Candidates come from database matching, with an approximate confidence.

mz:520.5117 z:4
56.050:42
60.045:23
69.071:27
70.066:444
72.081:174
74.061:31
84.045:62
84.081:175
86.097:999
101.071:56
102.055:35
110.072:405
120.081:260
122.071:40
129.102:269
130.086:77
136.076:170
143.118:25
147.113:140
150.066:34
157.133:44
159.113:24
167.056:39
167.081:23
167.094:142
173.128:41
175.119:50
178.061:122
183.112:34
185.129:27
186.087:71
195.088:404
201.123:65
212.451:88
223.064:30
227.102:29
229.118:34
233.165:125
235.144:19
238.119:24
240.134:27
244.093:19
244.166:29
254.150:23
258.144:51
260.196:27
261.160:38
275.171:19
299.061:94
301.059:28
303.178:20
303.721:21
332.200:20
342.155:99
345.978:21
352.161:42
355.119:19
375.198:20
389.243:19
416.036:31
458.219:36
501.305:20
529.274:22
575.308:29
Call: GHFLAGYGHPEAGHIM(ox)IQK (prob. 60%)
Fragment ions:
70.066  immonium P
74.061  y1^2
84.045  immonium E-H2O
84.081  immonium K-NH3
86.097  immonium L/I
101.071  immonium Q
102.055  immonium E
110.072  immonium H
120.081  immonium F
129.102  y1-H2O
130.086  y1-NH3
136.076  immonium Y
147.113  y1
157.133  LA-CO internal
167.094  a2
185.129  LA internal
195.088  b2
227.102  PE internal
233.165  FL-CO internal
258.144  y2-NH3
261.160  FL internal
275.171  y2
332.200  FLA internal
342.155  b3

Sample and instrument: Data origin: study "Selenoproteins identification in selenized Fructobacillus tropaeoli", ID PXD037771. Origin (species): Fructobacillus tropaeoli. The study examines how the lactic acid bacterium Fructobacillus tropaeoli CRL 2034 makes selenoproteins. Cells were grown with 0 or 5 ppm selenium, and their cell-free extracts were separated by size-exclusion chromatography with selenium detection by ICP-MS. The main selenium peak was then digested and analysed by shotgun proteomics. Recorded for this sample: strain: CRL 2034; material: cell-free extract; medium: MRSf; time: 24 h growth; extract: size-exclusion chromatography selenium peak fraction, trypsin digest. Digest: trypsin. MS instrument: Q Exactive HF | fragmentation: HCD.